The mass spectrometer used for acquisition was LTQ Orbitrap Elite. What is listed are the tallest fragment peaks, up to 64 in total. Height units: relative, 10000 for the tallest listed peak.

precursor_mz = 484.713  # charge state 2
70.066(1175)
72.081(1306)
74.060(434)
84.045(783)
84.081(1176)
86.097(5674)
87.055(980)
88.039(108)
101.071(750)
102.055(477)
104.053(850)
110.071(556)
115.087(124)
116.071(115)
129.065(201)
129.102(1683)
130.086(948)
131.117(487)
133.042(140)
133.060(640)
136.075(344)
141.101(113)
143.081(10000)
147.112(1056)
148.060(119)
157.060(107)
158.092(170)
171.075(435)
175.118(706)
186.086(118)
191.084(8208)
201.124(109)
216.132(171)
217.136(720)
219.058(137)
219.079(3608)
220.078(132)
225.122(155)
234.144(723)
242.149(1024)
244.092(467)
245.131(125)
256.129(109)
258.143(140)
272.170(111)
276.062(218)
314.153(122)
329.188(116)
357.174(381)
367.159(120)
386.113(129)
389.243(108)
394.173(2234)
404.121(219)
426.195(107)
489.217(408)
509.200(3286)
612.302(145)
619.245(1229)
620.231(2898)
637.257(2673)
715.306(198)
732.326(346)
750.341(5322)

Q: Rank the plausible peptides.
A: SMLQDC[Carbamidomethyl]SK, firm

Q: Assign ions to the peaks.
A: immonium Q-NH3 84.045, immonium K-NH3 84.081, immonium L/I 86.097, immonium D 88.039, immonium Q 101.071, immonium M 104.053, y1-H2O 129.102, y1-NH3 130.086, immonium C(cam) 133.042, y1 147.112, a2 191.084, y2-H2O 216.132, internal ML-CO 217.136, b2 219.079, b2 M+1 220.078, y2 234.144, internal LQ 242.149, internal QD 244.092, internal ML 245.131, internal DC[Carbamidomethyl] 276.062, b3-H2O 314.153, internal LQD 357.174, y6-NH3 2+ 367.159, y3 394.173, internal QDC[Carbamidomethyl] 404.121, y4 509.200, y5-H2O 619.245, y5-NH3 620.231, y5 637.257, y6-H2O 732.326, y6 750.341

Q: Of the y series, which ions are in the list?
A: y1, y2, y3, y4, y5 and y6.